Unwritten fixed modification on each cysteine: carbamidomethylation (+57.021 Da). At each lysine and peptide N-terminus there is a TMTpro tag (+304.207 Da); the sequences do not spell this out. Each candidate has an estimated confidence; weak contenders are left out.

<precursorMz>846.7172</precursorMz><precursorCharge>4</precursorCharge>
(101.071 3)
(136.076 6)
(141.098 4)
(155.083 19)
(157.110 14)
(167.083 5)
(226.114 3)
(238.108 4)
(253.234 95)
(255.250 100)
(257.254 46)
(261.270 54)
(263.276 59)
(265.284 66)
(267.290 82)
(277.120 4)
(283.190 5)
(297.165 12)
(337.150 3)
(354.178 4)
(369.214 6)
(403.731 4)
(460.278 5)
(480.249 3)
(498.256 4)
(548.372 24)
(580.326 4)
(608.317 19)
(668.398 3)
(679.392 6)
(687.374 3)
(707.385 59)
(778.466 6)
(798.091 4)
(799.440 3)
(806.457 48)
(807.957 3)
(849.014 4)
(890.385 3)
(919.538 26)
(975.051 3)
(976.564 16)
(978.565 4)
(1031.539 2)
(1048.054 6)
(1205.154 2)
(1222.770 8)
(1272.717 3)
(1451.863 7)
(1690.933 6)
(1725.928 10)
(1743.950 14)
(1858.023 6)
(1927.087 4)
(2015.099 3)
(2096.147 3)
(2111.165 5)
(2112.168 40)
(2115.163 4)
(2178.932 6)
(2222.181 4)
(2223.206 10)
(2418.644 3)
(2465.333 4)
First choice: SSEVVLGPAQPSALEYNDQNKPK
Confidence: 99%
Theoretical neutral mass: 3382.8554 Da
Explained intensity: 35%
Backbone bonds with an ion: 12 of 22
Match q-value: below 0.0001
Source protein: AHNAK nucleoprotein (Ahnak, A0A8C2LTR9)
Protein's organism: Cricetulus griseus
Neutral mass: 3382.840 Da
Order not shown by the fragments: S1-E3, P8-Q10, S12-L14, N17-D18, Q19-K21, P22-K23
Peak labels: b4 707.39, b5 806.46, y13 2112.17, b6 919.54, y2 548.37, b3 608.32, b7 976.56, y9 1743.95, y9-H2O 1725.93, y14-NH3 2223.21, y5 1222.77, y7 1451.86, y13-NH3++ 1048.05, Imm-Y 136.08, a5 778.47, a4 679.39, internal PSAL 369.21, internal GPAQ 354.18, a3 580.33, internal PSALE 498.26, y14-H2O 2222.18, y17 2465.33, y12 2015.10, y8-NH3++ 799.44, y8++ 807.96, Imm-Q 101.07, b10 1272.72

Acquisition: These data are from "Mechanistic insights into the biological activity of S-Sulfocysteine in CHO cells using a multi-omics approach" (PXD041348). Source species: Cricetulus griseus. The sample: run type: fraction series; strain: CHO-K1 GS; material: cells; extract: tryptic peptides, high pH reversed-phase fraction; fraction: fraction 3. The digestion used trypsin. MS instrument: timsTOF Pro.